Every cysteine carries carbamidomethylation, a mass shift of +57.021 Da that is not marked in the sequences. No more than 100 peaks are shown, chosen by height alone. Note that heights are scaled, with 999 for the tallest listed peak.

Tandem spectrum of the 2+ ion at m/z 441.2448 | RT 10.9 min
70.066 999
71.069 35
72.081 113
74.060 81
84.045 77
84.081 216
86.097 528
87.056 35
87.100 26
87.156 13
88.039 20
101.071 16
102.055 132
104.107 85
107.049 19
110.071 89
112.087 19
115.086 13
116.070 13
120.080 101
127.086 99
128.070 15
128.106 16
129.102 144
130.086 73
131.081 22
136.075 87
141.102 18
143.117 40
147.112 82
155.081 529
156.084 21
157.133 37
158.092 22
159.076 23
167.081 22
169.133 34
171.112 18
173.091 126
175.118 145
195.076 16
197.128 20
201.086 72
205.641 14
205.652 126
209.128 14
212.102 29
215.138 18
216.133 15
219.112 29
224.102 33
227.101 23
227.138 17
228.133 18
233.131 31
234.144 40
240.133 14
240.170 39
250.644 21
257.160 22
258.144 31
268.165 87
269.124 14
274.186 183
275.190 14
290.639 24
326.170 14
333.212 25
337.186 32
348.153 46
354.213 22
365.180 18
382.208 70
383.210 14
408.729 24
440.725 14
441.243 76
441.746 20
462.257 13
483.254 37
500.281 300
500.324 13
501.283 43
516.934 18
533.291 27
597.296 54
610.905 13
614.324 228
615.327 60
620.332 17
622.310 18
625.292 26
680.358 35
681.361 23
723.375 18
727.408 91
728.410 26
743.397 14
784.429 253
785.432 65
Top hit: PGINPEVR - 99%
Mods: none
Elemental formula: C38H64N12O12
Calculated monoisotopic mass: 880.4767 Da
Error: -1.8 ppm
Matched intensity: 67%
Bond coverage: 6 of 7
Protein match: Methylcrotonoyl-CoA carboxylase subunit alpha, mitochondrial (Mccc1, Q99MR8)
Residues: 288-295
Species: Mus musculus
Observed mass: 880.475 Da
Order not shown by the fragments: P5-E6
Peak identities:
175.118: y1 +R
274.186: y2 +V
500.281: y4 +PE
250.644: y4++
614.324: y5 +N
727.408: y6 +I
784.429: y7 +G
155.081: b2 +PG
268.165: b3 +I
382.208: b4 +N
158.092: y1-NH3
257.160: y2-NH3
483.254: y4-NH3
597.296: y5-NH3
365.180: b4-NH3
127.086: a2
240.170: a3
354.213: a4
441.243: precursor++
143.117: GI-CO internal
171.112: GI internal
212.102: NP internal
227.101: PE internal
228.133: IN internal
326.170: PEV internal
70.066: imm(P)
72.081: imm(V)
84.045: imm(E-H2O)
86.097: imm(L/I)
87.056: imm(N)
102.055: imm(E)
112.087: imm(R-NH3)
71.069: imm(P) isotope
87.100: imm(L/I) isotope
156.084: b2 isotope
275.190: y2 isotope
383.210: b4 isotope
441.746: precursor++ isotope
501.283: y4 isotope
615.327: y5 isotope
728.410: y6 isotope
785.432: y7 isotope

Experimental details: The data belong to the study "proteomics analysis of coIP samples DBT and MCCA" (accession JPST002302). Organism(s): Mus musculus. Conditions of this sample: genotype: wild type; treatment: anti-MCCA antibody pull-down. Proteolysis: trypsin. The instrument was Q Exactive, and the fragmentation method was HCD.